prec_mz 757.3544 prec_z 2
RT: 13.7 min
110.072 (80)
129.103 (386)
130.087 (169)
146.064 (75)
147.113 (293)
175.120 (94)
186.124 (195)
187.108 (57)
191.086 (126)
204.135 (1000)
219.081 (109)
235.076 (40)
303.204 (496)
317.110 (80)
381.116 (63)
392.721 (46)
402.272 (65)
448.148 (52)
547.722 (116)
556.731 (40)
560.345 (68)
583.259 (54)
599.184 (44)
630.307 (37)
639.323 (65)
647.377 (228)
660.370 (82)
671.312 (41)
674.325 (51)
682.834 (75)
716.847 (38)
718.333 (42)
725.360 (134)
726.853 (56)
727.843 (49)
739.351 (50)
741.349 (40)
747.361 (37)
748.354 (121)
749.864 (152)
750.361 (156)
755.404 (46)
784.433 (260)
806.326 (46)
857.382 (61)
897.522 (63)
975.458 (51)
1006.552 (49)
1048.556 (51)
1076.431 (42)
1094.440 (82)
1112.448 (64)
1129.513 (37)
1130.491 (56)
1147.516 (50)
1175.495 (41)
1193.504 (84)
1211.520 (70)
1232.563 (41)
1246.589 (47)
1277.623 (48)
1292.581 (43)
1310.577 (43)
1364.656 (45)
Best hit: no confident match
Measured neutral mass: 1512.694 Da

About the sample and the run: The digesting enzyme was trypsin. Precursor fragmentation: HCD.